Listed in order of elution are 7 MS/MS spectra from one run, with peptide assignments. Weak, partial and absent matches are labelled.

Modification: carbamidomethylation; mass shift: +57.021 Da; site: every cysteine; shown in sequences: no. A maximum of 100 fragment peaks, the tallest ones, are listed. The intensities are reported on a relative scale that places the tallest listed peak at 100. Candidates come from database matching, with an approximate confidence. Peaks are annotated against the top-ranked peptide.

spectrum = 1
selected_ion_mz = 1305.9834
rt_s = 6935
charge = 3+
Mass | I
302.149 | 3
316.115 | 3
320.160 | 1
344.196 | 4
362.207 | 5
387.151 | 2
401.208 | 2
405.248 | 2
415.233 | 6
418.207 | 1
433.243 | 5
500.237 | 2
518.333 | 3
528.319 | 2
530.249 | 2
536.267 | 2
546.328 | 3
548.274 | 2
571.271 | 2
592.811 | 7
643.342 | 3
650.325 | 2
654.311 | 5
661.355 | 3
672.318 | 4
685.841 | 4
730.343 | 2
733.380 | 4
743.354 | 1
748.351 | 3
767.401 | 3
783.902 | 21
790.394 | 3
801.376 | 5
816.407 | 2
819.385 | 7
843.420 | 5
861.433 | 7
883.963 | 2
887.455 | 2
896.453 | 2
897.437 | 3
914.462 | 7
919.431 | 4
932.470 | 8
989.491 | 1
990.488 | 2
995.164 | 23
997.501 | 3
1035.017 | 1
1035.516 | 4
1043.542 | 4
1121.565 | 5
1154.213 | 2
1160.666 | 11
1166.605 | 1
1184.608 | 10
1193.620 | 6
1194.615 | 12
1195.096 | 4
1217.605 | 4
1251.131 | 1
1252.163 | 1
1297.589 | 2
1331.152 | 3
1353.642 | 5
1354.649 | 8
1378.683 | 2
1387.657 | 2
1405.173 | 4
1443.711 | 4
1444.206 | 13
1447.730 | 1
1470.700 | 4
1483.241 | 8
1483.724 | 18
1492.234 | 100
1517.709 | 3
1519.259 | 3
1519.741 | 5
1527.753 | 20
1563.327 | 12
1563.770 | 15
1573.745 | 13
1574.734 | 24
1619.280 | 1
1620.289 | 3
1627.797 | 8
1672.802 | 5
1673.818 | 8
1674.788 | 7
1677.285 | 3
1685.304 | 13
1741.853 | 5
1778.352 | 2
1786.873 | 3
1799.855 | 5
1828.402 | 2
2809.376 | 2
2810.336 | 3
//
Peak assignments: y9 2+ (536.267), y10 +I (1184.608), y10 2+ (592.811), y11 2+ +D (650.325), y12 2+ +A (685.841), y14 2+ +PV (783.902), y16 2+ +SI (883.963), y19 2+ +NTS (1035.017), y23 2+ (1251.131), y24 2+ +C (1331.152), y26 2+ +PQ (1443.711), y27 2+ +P (1492.234), y30 2+ +EAA (1627.797), y31 2+ +D (1685.304), y32 2+ +L (1741.853), b3 +LFT (362.207), b4 +A (433.243), b5 +L (546.328), b6 +D (661.355), b7 +E (790.394), b8 +A (861.433), b9 +A (932.470), b14 (1527.753), y10-H2O (1166.605), y12-NH3 (1353.642), y27-H2O 2+ (1483.241), y27-NH3 2+ (1483.724), y30-NH3 2+ (1619.280), b3-H2O (344.196), b4-H2O (415.233), b5-H2O (528.319), b6-H2O (643.342), b8-H2O (843.420), b9-H2O (914.462), a4 (405.248), a5 (518.333), internal FTA-H2O (302.149), internal DEA (316.115), internal FTA (320.160), internal DEAA (387.151), internal PPQCIF (743.354), y19 2+ 13C (1035.516), y12-NH3 13C (1354.649), y26 2+ 13C (1444.206)
Possible identities:
1. LFTALDEAAPPQCIFATNTSSIPVADISSVTNRHDR isolated at M+1, probability 99%
Modifications: only the fixed ones
Bond coverage: 18 of 35

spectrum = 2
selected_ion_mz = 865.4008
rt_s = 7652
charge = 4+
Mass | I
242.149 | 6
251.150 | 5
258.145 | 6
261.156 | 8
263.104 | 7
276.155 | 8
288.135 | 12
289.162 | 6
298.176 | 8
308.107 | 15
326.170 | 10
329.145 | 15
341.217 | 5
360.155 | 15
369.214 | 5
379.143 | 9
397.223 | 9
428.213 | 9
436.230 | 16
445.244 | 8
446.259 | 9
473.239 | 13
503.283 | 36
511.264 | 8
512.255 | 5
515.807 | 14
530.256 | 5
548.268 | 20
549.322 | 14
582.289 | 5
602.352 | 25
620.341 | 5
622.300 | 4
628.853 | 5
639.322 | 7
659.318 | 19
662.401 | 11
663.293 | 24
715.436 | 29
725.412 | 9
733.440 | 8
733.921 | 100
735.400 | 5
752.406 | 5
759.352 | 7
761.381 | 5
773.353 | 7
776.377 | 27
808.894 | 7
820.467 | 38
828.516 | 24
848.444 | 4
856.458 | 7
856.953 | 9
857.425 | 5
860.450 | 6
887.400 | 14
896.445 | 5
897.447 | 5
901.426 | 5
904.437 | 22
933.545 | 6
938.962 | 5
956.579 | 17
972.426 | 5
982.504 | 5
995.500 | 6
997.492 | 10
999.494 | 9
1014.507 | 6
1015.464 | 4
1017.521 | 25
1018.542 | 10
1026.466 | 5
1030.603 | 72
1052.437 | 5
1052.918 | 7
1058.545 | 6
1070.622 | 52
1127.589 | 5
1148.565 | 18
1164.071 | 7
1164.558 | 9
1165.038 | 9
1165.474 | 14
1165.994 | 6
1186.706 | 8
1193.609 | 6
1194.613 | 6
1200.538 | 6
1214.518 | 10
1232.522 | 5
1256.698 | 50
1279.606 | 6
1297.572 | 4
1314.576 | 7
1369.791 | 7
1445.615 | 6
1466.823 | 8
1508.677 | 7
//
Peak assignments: y3 +GGR (289.162), y4 +F (436.230), y5 +L (549.322), y6 +I (662.401), y7 +A (733.440), y8 +S (820.467), y9 +I (933.545), y10 +P (1030.603), y10 2+ (515.807), y12 +GV (1186.706), y15 2+ +N(+0.98)PA (735.400), b2 +FC (308.107), b3 +A (379.143), b17 2+ (1052.918), b20 2+ +PAG (1165.474)
Possible identities:
1. FCAPSDHCPIMDKDWEN(+0.98)PAGVPISAILFGGR, probability 70%

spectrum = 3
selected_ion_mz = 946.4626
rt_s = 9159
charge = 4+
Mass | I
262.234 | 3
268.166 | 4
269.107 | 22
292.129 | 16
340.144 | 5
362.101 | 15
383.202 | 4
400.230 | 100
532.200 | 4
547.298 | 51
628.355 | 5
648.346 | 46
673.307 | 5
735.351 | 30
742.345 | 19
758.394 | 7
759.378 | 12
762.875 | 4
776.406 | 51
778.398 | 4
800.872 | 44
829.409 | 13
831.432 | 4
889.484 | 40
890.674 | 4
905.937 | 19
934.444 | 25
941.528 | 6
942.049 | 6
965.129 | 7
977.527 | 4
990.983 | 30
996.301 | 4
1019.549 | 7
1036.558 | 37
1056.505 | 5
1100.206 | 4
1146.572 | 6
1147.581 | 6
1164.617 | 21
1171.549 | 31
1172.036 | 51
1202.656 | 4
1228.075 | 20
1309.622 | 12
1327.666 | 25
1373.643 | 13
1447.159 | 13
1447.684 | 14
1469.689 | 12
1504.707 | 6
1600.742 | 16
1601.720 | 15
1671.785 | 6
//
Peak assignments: y3 +PQR (400.230), y4 +F (547.298), y5 +T (648.346), y6 +Q (776.406), y7 +I (889.484), y8 +F (1036.558), y9 +Q (1164.617), y10 +Y (1327.666), y12 2+ +DI (778.398), b2 +MH (269.107), b3 +A (340.144), b6 +AYV (673.307), b7 +R (829.409), b14 (1469.689), b14 2+ (735.351), b15 +M (1600.742), b15 2+ (800.872), b17 2+ +PL (905.937), b18 2+ +G (934.444), b19 2+ +L (990.983), b20 2+ +M (1056.505), b22 2+ +DD (1171.549), b23 2+ +I (1228.075), b24 2+ +Y (1309.622), b25 2+ +Q (1373.643), b26 2+ +F (1447.159), b26 3+ (965.129), y3-NH3 (383.202), y6-H2O (758.394), y6-NH3 (759.378), y8-NH3 (1019.549), y9-NH3 (1147.581), internal PLG (268.166), internal YQ (292.129), internal MDD (362.101)
Possible identities:
1. MHAAYVRPGGVSQDMPLGLMDDIYQFIQTFPQR isolated at M+1, probability 99%
Modifications: none
Bond coverage: 20 of 32

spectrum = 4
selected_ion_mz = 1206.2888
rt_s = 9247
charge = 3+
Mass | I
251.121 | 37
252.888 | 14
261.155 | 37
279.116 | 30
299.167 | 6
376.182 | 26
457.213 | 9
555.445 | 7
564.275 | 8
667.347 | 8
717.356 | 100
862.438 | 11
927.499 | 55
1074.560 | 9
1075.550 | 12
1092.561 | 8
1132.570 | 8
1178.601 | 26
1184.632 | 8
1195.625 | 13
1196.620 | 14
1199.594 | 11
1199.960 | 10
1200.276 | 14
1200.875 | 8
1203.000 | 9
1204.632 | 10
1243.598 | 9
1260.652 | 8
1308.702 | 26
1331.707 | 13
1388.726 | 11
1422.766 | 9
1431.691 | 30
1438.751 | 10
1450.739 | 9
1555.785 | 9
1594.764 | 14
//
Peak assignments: y3 +GGK (261.155), y4 +D (376.182), y7 +PMI (717.356), y9 +PL (927.499), y10 +F (1074.560), y14 (1431.691), y15 +Y (1594.764), b2 +MF (279.116), b10 (1195.625), b11 +I (1308.702), b10-NH3 (1178.601), a2 (251.121), parent-NH3 3+ (1199.594), internal PMID (457.213), internal PLPMID (667.347), b10 13C (1196.620)
Possible identities:
1. MFLNSFVDKLIINELNKYGDQGFPLPMIDGGK isolated at M+3, probability 45%
2. MFLNSFVDKLIIN(+0.98)ELNKYGDQGFPLPMIDGGK isolated at M+2, probability 20%
3. MFLNSFVDKLIINELN(+0.98)KYGDQGFPLPMIDGGK isolated at M+2, probability 20%

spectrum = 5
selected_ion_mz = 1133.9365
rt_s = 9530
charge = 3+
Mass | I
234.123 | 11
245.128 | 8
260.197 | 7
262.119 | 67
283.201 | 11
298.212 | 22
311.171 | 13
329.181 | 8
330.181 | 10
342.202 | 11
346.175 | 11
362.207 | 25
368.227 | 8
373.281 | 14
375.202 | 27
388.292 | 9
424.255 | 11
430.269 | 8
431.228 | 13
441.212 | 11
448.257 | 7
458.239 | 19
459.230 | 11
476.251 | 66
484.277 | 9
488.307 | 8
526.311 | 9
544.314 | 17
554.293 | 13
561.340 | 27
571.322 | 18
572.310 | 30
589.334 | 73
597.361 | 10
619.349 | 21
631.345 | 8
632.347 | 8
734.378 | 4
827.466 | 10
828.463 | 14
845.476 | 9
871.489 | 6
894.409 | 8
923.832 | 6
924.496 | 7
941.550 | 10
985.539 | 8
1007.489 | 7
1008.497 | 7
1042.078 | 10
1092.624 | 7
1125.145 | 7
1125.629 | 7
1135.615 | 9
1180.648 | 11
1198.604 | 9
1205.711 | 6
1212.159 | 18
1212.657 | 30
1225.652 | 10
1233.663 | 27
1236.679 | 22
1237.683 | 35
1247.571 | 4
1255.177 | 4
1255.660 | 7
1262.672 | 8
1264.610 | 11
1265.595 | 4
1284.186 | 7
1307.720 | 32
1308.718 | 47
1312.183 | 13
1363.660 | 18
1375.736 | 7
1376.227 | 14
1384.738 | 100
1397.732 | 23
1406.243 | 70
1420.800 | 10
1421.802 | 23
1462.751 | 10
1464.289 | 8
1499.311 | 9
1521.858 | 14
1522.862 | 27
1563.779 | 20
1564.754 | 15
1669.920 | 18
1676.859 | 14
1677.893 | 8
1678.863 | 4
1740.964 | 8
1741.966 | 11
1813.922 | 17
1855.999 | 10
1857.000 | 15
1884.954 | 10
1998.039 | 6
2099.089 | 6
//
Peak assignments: y2 +LK (260.197), y3 +L (373.281), y4 +D (488.307), y5 +M (619.349), y6 +D (734.378), y7 +C (894.409), y8 +L (1007.489), y11 +VQE (1363.660), y13 +TV (1563.779), y14 +L (1676.859), y15 +H (1813.922), y16 +A (1884.954), y17 +L (1998.039), y18 +T (2099.089), y21 2+ +PK(+43.01)V (1233.663), y22 2+ +T (1284.186), y24 2+ +PF (1406.243), b3 +TLF (362.207), b4 +N (476.251), b5 +I (589.334), y10-NH3 (1247.571), y24-NH3 2+ (1397.732), b4-H2O (458.239), b5-H2O (571.322), b5-NH3 (572.310), a4 (448.257), a5 (561.340), internal FN-CO (234.123), internal PF (245.128), internal FN (262.119), internal DLL (342.202), internal PFT (346.175), internal PK(+43.01)V (368.227), internal LFN (375.202), y8 13C (1008.497)
Possible identities:
1. TLFNIPFTPK(+43.01)VTLAHLTVVQELCDMDLLK, probability 90%
Modifications: carbamylation on K10
Bond coverage: 19 of 28

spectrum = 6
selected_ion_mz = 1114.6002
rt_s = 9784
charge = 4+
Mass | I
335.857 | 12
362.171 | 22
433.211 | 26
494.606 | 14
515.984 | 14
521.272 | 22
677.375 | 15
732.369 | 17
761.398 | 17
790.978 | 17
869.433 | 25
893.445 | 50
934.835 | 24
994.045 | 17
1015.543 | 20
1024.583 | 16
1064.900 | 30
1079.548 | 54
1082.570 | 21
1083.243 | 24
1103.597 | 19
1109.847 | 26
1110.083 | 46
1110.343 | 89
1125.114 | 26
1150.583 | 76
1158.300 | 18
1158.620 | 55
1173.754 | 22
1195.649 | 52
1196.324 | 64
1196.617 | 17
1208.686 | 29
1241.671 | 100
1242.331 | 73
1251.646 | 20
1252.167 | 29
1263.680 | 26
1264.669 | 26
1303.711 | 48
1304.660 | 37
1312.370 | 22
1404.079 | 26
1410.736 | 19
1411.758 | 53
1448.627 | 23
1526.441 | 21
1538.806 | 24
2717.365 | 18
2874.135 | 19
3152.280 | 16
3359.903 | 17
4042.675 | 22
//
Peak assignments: y4 (521.272), y5 +R (677.375), y7 +SE (893.445), y9 +SV (1079.548), y10 +A (1150.583), y11 +L (1263.680), y12 +F (1410.736), y13 +Q (1538.806), y20 2+ (1125.114), y29 3+ (1082.570), y32 3+ +LLL (1195.649), b3 +FVD (362.171), b4 +A (433.211), b6 +IW (732.369), b7 +H (869.433), b10 +LLL (1208.686), b25 3+ (934.835), y13-NH3 2+ (761.398), parent-NH3 4+ (1109.847)
Possible identities:
1. FVDAIWHLLLSTSNNIKHDLLVSNAIQFLASVSERPNYK isolated at M+2, probability 80%

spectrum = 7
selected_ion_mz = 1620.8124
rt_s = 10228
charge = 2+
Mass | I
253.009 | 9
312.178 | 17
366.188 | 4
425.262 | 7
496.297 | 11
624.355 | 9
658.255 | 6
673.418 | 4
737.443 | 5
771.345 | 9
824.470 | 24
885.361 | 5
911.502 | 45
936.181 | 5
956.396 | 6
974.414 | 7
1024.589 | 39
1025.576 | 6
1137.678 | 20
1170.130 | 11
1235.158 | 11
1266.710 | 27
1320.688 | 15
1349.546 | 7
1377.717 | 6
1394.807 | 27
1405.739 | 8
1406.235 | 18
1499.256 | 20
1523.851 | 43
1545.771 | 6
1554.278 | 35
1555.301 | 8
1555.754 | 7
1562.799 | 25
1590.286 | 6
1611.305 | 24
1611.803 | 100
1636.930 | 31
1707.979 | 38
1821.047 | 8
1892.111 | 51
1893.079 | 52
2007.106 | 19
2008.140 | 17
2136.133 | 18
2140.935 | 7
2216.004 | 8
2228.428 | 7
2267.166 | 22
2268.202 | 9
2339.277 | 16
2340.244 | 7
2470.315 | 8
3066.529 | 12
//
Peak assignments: y2 +HR (312.178), y3 +L (425.262), y4 +A (496.297), y5 +Q (624.355), y6 +L (737.443), y7 +S (824.470), y8 +S (911.502), y9 +L (1024.589), y10 +I (1137.678), y11 +E (1266.710), y12 +K (1394.807), y13 +E (1523.851), y14 +L (1636.930), y15 +A (1707.979), y16 +L (1821.047), y17 +A (1892.111), y18 +D (2007.106), y19 +E (2136.133), y20 +M (2267.166), y22 2+ +MA (1235.158), y26 2+ (1405.739), y28 2+ +QW (1562.799), b6 (658.255), b7 +L (771.345), b20 (2216.004), y28-NH3 2+ (1554.278), b8-NH3 (885.361), b9-NH3 (956.396), parent-H2O 2+ (1611.305), parent-NH3 2+ (1611.803), y26 2+ 13C (1406.235)
Possible identities:
1. DQWGNGLMAMEDALALEKEILSSLQALHR isolated at M+1, probability 95%
Modifications: none
Bond coverage: 23 of 28

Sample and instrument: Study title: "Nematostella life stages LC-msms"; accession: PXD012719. Sample organism: Nematostella vectensis. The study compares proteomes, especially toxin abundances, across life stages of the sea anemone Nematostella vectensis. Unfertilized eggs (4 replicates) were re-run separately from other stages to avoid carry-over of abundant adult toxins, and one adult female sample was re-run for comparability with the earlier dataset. The digest was prepared with trypsin. Instrument = Q Exactive; fragmentation = HCD.